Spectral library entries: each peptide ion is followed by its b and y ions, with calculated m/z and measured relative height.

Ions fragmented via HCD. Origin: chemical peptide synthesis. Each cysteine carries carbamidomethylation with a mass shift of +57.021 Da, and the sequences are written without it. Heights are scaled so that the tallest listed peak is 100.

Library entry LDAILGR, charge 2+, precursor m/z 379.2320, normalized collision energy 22
BEGIN PEAKS
[175.119,2] <y1>
[229.118,49] <b2>
[229.658,1] <y4 2+>
[232.140,12] <y2>
[265.176,1] <y5 2+>
[300.155,24] <b3>
[322.690,1] <y6 2+>
[345.224,55] <y3>
[413.239,5] <b4>
[458.309,27] <y4>
[526.324,1] <b5>
[529.346,100] <y5>
[644.373,60] <y6>
END PEAKS

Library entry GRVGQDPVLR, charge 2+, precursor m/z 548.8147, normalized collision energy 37
BEGIN PEAKS
[175.119,28] <y1>
[214.130,6] <b2>
[288.203,3] <y2>
[307.156,2] <b6 2+>
[313.198,1] <b3>
[355.683,3] <b7 2+>
[370.220,1] <b4>
[484.324,100] <y4>
[498.278,3] <b5>
[520.304,1] <y9 2+>
[599.351,4] <y5>
[613.305,91] <b6>
[710.358,3] <b7>
[727.410,2] <y6>
[784.431,14] <y7>
[809.426,9] <b8>
[883.500,9] <y8>
[922.510,4] <b9>
END PEAKS

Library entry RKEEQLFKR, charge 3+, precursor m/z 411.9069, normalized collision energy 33
BEGIN PEAKS
[143.105,2] <b2 2+>
[175.119,74] <y1>
[207.627,2] <b3 2+>
[225.645,9] <y3 2+>
[272.148,6] <b4 2+>
[282.187,2] <y4 2+>
[285.203,8] <b2>
[303.214,32] <y2>
[336.177,3] <b5 2+>
[392.719,2] <b6 2+>
[414.246,12] <b3>
[450.282,100] <y3>
[539.306,3] <y8 2+>
[543.289,21] <b4>
[563.366,46] <y4>
[671.347,19] <b5>
[691.425,9] <y5>
[784.431,4] <b6>
[820.468,4] <y6>
[949.510,3] <y7>
END PEAKS

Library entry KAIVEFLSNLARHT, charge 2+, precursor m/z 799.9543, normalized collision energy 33
BEGIN PEAKS
[120.066,85] <y1>
[200.139,31] <b2>
[257.124,40] <y2>
[313.223,60] <b3>
[412.292,62] <b4>
[413.226,25] <y3>
[484.263,26] <y4>
[529.791,5] <y9 2+>
[541.334,39] <b5>
[594.312,5] <y10 2+>
[597.347,20] <y5>
[643.846,14] <y11 2+>
[671.896,31] <b12 2+>
[688.403,22] <b6>
[700.388,42] <y12 2+>
[711.390,36] <y6>
[735.907,18] <y13 2+>
[740.425,55] <b13 2+>
[798.422,100] <y7>
[801.487,18] <b7>
[888.519,7] <b8>
[911.506,65] <y8>
[1058.574,78] <y9>
[1187.617,96] <y10>
[1286.685,59] <y11>
[1342.784,10] <b12>
[1399.769,12] <y12>
[1470.806,7] <y13>
END PEAKS

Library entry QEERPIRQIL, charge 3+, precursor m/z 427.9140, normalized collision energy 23
BEGIN PEAKS
[132.102,60] <y1>
[245.186,5] <y2>
[258.108,6] <b2>
[370.245,13] <y6 2+>
[448.295,47] <y7 2+>
[455.249,2] <b7 2+>
[512.817,100] <y8 2+>
[519.278,8] <b8 2+>
[529.346,18] <y4>
[575.820,13] <b9 2+>
[577.338,71] <y9 2+>
[642.430,3] <y5>
[739.482,21] <y6>
END PEAKS

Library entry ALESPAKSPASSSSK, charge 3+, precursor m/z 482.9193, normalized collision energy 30
BEGIN PEAKS
[147.113,29] <y1>
[185.128,45] <b2>
[234.145,7] <y2>
[314.171,8] <b3>
[332.169,18] <y7 2+>
[475.251,6] <y10 2+>
[495.241,18] <y5>
[523.777,95] <y11 2+>
[566.278,11] <y6>
[567.293,84] <y12 2+>
[631.815,100] <y13 2+>
[663.331,37] <y7>
[688.357,20] <y14 2+>
[750.363,33] <y8>
[878.458,14] <y9>
[949.495,8] <y10>
END PEAKS

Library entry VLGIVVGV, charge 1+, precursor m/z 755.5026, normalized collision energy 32
BEGIN PEAKS
[118.086,1] <y1>
[175.108,4] <y2>
[213.160,25] <b2>
[270.181,100] <b3>
[274.176,7] <y3>
[373.245,4] <y4>
[383.265,71] <b4>
[482.334,31] <b5>
[486.329,1] <y5>
[543.350,1] <y6>
[581.402,2] <b6>
[638.424,1] <b7>
[656.434,1] <y7>
END PEAKS

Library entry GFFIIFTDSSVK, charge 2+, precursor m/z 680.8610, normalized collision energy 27
BEGIN PEAKS
[147.113,2] <y1>
[205.097,15] <b2>
[246.181,1] <y2>
[333.213,2] <y3>
[352.166,71] <b3>
[420.245,7] <y4>
[448.740,2] <y8 2+>
[465.250,35] <b4>
[505.282,1] <y9 2+>
[535.272,9] <y5>
[578.334,8] <b5>
[578.816,3] <y10 2+>
[636.320,23] <y6>
[725.402,2] <b6>
[783.388,89] <y7>
[826.450,1] <b7>
[896.472,100] <y8>
[1009.556,35] <y9>
[1156.625,12] <y10>
END PEAKS

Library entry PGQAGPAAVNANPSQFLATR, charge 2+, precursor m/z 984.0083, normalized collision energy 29
BEGIN PEAKS
[155.081,4] <b2>
[175.119,16] <y1>
[276.167,11] <y2>
[283.140,70] <b3>
[347.204,22] <y3>
[354.177,37] <b4>
[411.199,24] <b5>
[460.288,14] <y4>
[508.251,6] <b6>
[579.289,20] <b7>
[607.356,15] <y5>
[650.326,36] <b8>
[749.394,30] <b9>
[778.913,19] <y15 2+>
[807.423,11] <y16 2+>
[822.447,8] <y7>
[842.942,6] <y17 2+>
[863.437,11] <b10>
[906.971,9] <y18 2+>
[919.500,100] <y8>
[934.474,16] <b11>
[935.482,7] <y19 2+>
[1033.542,39] <y9>
[1048.517,18] <b12>
[1104.580,31] <y10>
[1218.623,88] <y11>
[1317.691,65] <y12>
[1388.728,35] <y13>
[1459.765,7] <y14>
[1556.818,52] <y15>
[1613.839,44] <y16>
[1684.877,12] <y17>
END PEAKS

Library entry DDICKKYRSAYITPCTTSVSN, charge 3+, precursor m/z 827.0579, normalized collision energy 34
BEGIN PEAKS
[133.061,66] <y1>
[220.093,94] <y2>
[231.061,7] <b2>
[319.161,5] <y3>
[344.145,13] <b3>
[406.193,2] <y4>
[504.176,5] <b4>
[583.785,2] <b9 2+>
[619.303,11] <b10 2+>
[632.271,2] <b5>
[700.835,27] <b11 2+>
[757.377,33] <b12 2+>
[760.366,3] <b6>
[807.901,100] <b13 2+>
[856.427,7] <b14 2+>
[936.443,17] <b15 2+>
[986.966,8] <b16 2+>
[1037.490,3] <b17 2+>
[1081.006,4] <b18 2+>
[1237.599,2] <b10>
[1400.636,2] <y13>
[1400.663,2] <b11>
[1513.747,3] <b12>
END PEAKS

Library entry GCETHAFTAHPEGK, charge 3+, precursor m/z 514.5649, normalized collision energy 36
BEGIN PEAKS
[147.113,11] <y1>
[167.092,2] <y3 2+>
[204.134,52] <y2>
[215.618,5] <y4 2+>
[218.059,23] <b2>
[284.148,5] <y5 2+>
[333.177,14] <y3>
[347.102,3] <b3>
[430.230,100] <y4>
[547.773,16] <y10 2+>
[567.289,10] <y5>
[585.209,5] <b5>
[598.296,8] <y11 2+>
[638.326,10] <y6>
[656.246,10] <b6>
[662.818,2] <y12 2+>
[739.373,13] <y7>
[803.314,7] <b7>
[904.362,6] <b8>
[957.479,15] <y9>
[975.399,8] <b9>
END PEAKS

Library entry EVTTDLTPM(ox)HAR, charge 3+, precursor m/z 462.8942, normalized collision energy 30
BEGIN PEAKS
[175.119,5] <y1>
[192.111,1] <y3 2+>
[229.118,22] <b2>
[246.156,7] <y2>
[265.629,1] <y4 2+>
[314.155,62] <y5 2+>
[330.166,17] <b3>
[364.679,25] <y6 2+>
[383.215,15] <y3>
[421.221,8] <y7 2+>
[431.214,10] <b4>
[478.735,23] <y8 2+>
[529.258,19] <y9 2+>
[530.250,6] <y4>
[546.241,1] <b5>
[579.782,10] <y10 2+>
[627.303,100] <y5>
[629.316,1] <y11 2+>
[728.351,28] <y6>
[841.435,9] <y7>
[956.462,13] <y8>
END PEAKS